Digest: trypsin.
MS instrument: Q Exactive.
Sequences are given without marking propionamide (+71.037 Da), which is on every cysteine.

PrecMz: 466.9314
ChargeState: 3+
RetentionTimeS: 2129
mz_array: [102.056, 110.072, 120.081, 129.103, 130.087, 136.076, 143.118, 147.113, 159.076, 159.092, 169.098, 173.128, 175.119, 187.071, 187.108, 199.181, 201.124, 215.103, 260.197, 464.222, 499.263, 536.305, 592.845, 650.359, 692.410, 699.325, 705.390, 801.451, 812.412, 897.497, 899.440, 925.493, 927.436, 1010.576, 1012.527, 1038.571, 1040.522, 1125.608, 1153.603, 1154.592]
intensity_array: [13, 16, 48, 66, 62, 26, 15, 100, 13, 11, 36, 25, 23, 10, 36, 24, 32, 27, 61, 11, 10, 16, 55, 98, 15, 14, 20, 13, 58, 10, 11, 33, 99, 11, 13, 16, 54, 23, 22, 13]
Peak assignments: {"immonium E": 102.056, "y1-H2O": 129.103, "y1-NH3": 130.087, "y1": 147.113, "a2": 187.108, "b2": 215.103, "y2": 260.197, "int(DLNR)": 499.263, "y9^2": 536.305, "y10^2": 592.845, "y11^2": 650.359, "y7": 801.451}
Peptide call: VDLNRPMAEILK
Confidence: 99%
Mods: none
Elemental formula: C61H107N17O18S
Mass error: +1.6 ppm
Intensity explained: 44%
Bonds covered: 6 of 11
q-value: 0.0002
Precursor neutral mass: 1397.772 Da
Order not shown by the fragments: N4-R5, P6-I10